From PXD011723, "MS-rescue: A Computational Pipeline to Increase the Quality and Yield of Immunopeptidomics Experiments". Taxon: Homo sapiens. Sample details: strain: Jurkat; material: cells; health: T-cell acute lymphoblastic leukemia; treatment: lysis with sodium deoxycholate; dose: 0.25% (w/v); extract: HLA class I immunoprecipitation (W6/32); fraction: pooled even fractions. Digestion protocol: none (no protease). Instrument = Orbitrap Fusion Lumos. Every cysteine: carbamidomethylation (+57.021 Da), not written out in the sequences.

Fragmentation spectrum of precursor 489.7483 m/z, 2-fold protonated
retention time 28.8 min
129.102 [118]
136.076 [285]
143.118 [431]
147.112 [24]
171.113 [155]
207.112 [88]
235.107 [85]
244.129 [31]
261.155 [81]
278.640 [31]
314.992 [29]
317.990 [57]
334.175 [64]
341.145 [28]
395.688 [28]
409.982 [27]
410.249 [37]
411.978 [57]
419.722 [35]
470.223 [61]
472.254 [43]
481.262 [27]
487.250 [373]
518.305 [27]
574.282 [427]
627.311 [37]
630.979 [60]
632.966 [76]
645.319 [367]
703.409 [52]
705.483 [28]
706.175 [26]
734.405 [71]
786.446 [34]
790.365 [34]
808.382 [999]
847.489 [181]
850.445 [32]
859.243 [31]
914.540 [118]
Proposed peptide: AVYASPENK (confidence 99%)
Theoretical neutral mass: 977.4818 Da; Mass error: +0.2 ppm; Share of listed intensity explained: 78%; Cleavages seen: 6 of 8; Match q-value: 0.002; From protein: Large ribosomal subunit protein bL9m (MRPL9, Q9BYD2); Position in protein: 129-137; Species: Homo sapiens; Observed mass: 977.482 Da
Annotation: 808.382 y7 | 143.118 a2 | 574.282 y5 | 487.250 y4 | 645.319 y6 | 136.076 imm. Y | 171.113 b2 | 129.102 y1-H2O | 207.112 YA-CO internal | 235.107 YA internal | 261.155 y2 | 334.175 b3 | 470.223 y4-NH3 | 627.311 y6-H2O | 790.365 y7-H2O | 244.129 y4++ | 278.640 y5-H2O++ | 395.688 y7-H2O++ | 341.145 PEN internal | 147.112 y1